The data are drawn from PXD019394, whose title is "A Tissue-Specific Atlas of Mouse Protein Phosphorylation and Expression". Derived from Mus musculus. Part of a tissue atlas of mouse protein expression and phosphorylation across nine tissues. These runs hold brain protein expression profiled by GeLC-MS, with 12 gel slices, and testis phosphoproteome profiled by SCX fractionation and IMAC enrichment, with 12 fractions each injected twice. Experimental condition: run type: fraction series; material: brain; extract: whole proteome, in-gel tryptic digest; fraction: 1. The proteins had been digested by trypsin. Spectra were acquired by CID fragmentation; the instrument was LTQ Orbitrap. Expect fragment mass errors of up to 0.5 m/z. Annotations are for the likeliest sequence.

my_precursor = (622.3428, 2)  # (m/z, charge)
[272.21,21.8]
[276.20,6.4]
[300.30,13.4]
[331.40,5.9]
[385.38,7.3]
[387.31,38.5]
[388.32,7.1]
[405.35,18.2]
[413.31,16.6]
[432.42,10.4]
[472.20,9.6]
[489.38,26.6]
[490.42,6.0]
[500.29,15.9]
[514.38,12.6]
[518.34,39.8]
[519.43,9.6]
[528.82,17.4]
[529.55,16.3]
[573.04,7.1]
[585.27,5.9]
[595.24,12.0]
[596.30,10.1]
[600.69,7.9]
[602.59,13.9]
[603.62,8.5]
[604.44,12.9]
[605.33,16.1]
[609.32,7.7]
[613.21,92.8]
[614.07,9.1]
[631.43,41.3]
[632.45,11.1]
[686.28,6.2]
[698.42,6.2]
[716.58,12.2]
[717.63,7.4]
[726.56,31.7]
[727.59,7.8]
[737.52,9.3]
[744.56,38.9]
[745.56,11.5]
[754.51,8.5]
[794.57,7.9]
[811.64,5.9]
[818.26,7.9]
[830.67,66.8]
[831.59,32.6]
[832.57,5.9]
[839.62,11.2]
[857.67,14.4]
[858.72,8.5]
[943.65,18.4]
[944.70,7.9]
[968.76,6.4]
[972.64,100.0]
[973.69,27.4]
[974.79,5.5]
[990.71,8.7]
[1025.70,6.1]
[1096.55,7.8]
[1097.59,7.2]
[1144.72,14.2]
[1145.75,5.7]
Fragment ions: 276.20 -> y2 +EK; 405.35 -> y3 +E; 518.34 -> y4 +I; 631.43 -> y5 +I; 744.56 -> y6 +L; 857.67 -> y7 +L; 972.64 -> y8 +D; 1144.72 -> y9 +D[Carbamidomethyl]; 573.04 -> y9(2+); 272.21 -> b2 +VD[Carbamidomethyl]; 387.31 -> b3 +D; 500.29 -> b4 +L; 726.56 -> b6 +LI; 839.62 -> b7 +I; 968.76 -> b8 +E; 698.42 -> a6; 811.64 -> a7; 613.21 -> precursor-18(2+); 519.43 -> y4 isotope; 632.45 -> y5 isotope; 745.56 -> y6 isotope; 858.72 -> y7 isotope; 973.69 -> y8 isotope; 1145.75 -> y9 isotope
Possible sequences:
* VD[Carbamidomethyl]DLLIIEEK (80%)
* [Carbamidomethyl]-VDDLLIIEEK (5%)
Same sequence; the site is what is uncertain.
Protein: Cytoplasmic dynein 1 heavy chain 1 (Dync1h1, Q9JHU4); Residues: 845-854; Observed mass: 1242.671 Da